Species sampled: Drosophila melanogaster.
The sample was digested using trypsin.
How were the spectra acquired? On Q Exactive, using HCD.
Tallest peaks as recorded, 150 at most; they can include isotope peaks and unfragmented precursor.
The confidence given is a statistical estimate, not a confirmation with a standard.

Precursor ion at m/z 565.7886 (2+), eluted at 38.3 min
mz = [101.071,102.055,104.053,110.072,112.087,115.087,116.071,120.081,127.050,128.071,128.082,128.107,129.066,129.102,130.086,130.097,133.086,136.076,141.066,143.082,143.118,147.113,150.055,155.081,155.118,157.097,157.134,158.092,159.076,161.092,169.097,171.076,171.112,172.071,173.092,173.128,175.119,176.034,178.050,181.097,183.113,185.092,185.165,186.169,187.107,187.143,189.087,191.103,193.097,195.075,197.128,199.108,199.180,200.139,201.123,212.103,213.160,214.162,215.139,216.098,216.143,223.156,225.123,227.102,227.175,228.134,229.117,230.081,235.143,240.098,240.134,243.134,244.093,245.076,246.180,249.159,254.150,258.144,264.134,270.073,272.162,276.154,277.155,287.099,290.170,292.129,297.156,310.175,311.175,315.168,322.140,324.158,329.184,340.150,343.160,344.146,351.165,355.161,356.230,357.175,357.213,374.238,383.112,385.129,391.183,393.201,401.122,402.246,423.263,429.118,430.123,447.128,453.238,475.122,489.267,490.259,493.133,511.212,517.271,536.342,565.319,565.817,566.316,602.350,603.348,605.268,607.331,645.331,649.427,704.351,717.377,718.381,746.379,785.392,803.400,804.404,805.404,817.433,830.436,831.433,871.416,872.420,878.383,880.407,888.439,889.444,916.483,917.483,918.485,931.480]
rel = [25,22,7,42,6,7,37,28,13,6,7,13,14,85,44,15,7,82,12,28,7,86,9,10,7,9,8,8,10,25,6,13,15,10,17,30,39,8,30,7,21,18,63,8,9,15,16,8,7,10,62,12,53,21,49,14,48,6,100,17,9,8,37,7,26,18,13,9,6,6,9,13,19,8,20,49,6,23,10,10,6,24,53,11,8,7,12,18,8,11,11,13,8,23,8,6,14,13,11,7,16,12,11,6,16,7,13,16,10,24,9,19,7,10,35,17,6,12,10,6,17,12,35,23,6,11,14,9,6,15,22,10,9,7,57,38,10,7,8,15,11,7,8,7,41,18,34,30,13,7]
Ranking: {"ELGNDLDQVK": "very high"}
Modified residues: none | Chemical formula: C47H79N13O19 | Mass error: +1.0 ppm | Bonds covered: 7 of 9 | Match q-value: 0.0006 | Protein match: U4/U6 small nuclear ribonucleoprotein Prp31 (Prp31, Q9VUM1) | Location: 149-158 | Species: Drosophila melanogaster | Measured neutral mass: 1129.563 Da | Order taken from the database: E1-L2, G3-N4
Identified fragments: 215.14 (a2) | 147.11 (y1) | 129.10 (y1-18) | 130.09 (y1-17) | 888.44 (y8) | 225.12 (b2-18) | 489.27 (y4) | 101.07 (Imm-Q) | 602.35 (y5) | 102.06 (a1) | 717.38 (y6) | 246.18 (y2) | 889.44 (y8 13C) | 357.21 (y3-17) | 243.13 (b2) | 374.24 (y3) | 511.21 (b5-18) | 287.10 (internal GND) | 871.42 (y8-17) | 356.23 (y3-18) | 718.38 (y6 13C) | 216.14 (a2 13C) | 343.16 (internal NDL) | 357.18 (internal LDQ) | 872.42 (y8-17 13C) | 272.16 (a3) | 344.15 (internal DLD)